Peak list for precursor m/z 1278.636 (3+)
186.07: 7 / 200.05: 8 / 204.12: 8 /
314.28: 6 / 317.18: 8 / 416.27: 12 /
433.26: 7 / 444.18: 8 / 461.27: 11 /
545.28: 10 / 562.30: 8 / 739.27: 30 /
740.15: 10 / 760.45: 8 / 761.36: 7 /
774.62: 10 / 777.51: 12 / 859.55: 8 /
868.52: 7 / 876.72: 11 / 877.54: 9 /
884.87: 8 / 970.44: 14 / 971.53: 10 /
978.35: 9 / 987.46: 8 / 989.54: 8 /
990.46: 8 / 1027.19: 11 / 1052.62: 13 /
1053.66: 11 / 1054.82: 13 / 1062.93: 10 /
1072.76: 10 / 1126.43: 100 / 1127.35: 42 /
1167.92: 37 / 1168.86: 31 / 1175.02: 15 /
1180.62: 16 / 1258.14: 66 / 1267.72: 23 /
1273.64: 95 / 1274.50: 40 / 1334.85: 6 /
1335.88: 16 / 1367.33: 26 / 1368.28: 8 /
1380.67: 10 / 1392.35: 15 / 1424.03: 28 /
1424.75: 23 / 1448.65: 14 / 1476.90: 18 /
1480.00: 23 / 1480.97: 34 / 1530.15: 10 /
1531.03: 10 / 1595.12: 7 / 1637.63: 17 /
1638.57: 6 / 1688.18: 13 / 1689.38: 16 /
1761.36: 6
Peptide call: GAANFTSQVIIM[Oxidation]NHPGQIGNGYAPVLDC[Carbamidomethyl]HTSHIAVK (confidence 0.90)
Theoretical neutral mass: 3832.8777 Da
Bond coverage: 13 of 35
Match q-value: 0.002
Order taken from the database: G1-A3, S7-Q8, I11-H14, P15-I18, G19-Y22, P24-D27, C28-I33, A34-K36
Fragment matches:
1167.92	y22^2
739.27	y13^2
1480.00	y27^2
1476.90	y13
1637.63	b16-17
970.44	y18^2
1052.62	y9
777.51	b8
461.27	b5
1053.66	y9 13C
545.28	b6-17
1062.93	b21^2 or y29^3
774.62	y14^2
200.05	b3
562.30	b6
760.45	b8-17
989.54	b10
444.18	b5-17
317.18	y3
433.26	a5
314.28	b4
1761.36	y32^2
1638.57	b16-17 13C

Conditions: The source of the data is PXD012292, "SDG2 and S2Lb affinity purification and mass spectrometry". Taxon: Arabidopsis thaliana. Sample conditions: material: seedlings; time: 10 days old. Peptides were produced with trypsin as the protease. For these measurements the instrument was Orbitrap Fusion. Fragment masses are of low resolution, good to about 0.5 m/z.